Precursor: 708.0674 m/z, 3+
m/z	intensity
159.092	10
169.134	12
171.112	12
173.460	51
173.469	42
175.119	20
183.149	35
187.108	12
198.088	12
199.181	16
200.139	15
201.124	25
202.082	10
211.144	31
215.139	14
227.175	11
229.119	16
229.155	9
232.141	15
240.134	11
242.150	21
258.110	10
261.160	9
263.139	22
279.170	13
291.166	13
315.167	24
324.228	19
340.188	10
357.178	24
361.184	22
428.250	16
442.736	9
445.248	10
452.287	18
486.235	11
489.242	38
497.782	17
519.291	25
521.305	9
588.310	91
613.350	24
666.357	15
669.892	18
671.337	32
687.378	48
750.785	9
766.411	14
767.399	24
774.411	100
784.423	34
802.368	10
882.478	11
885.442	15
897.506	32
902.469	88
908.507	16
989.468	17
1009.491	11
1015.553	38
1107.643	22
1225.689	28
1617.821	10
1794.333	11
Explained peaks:
175.12,y1+
232.14,y2+
361.18,y3+
489.24,y4+
588.31,y5+
687.38,y6+
774.41,y7+
902.47,y8+
1015.55,y9+
1225.69,y11+
613.35,y11++
669.89,y12++
201.12,b2+
315.17,b3+
428.25,b4+
671.34,b6+
784.42,b7+
897.51,b8+
1107.64,b10+
885.44,y8-NH3+
442.74,y8-H2O++
766.41,b7-H2O+
767.40,b7-NH3+
183.15,internal LP-CO
187.11,internal SV
199.18,internal IL-CO
202.08,internal SN
211.14,internal LP
227.18,internal IL
229.12,internal DI
242.15,internal IQ
258.11,internal QE
324.23,internal ILP
357.18,internal IQD
452.29,internal PLLQ
Top candidate: ISNIQDILPLLQSVVQEGR
Certainty: almost certain
Modifications: none
Calculated mass: 2121.1794 Da

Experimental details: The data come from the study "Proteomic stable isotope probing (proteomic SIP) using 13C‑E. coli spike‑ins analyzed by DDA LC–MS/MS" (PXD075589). Recorded for this sample: organism: mouse gut microbiome with Escherichia coli spike-in; material: feces peptides spiked with E. coli peptides; treatment: 13C-labeled E. coli peptide spike-in; dose: 2 atom% 13C. Protease for the digest: trypsin. The peptide ions were fragmented by HCD; the mass spectrometer was Orbitrap Fusion.